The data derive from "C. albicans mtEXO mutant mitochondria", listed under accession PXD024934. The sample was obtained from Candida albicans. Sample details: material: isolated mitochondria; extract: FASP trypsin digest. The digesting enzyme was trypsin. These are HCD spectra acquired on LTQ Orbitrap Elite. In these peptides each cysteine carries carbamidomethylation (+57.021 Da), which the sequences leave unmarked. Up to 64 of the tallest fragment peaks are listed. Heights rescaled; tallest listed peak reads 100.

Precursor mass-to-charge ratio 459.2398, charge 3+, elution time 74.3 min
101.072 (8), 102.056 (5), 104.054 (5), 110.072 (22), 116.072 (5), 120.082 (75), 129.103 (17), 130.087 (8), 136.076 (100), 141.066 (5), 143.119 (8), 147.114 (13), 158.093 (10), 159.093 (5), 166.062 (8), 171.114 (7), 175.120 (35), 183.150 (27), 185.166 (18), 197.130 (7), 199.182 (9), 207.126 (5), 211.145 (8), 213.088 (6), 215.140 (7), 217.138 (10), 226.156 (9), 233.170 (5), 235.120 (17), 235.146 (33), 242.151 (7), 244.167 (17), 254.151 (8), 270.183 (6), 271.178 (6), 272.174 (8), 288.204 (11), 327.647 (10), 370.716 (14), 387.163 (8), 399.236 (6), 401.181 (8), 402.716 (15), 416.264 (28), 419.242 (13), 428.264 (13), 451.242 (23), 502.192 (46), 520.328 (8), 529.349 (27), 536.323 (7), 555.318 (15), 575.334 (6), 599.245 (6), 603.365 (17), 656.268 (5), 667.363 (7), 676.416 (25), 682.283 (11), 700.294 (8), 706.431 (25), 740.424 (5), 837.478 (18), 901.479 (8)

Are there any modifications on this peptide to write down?
No.

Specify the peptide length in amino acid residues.
Residues: 11.

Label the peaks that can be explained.
y1 = 175.120, y2 = 288.204, y3 = 416.264, y4 = 529.349, y5 = 676.416, b3 = 387.163, b4 = 502.192, b5 = 599.245, b6 = 700.294, y1-NH3 = 158.093, y2-NH3 = 271.178, y3-NH3 = 399.236, b6-H2O = 682.283, Imm-Q = 101.072, Imm-F = 120.082

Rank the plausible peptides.
DRDDPTFIQLR (confidence 99%)

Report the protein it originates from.
Pbp2p (PBP2, Q5A8H8), residues 153 to 163.

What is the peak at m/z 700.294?
The signal at m/z 700.294 corresponds to b6, namely the first 6 residues (DRDDPT), charge 1+.

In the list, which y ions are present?
y1, y2, y3, y4 and y5.

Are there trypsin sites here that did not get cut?
1 skipped, after R2.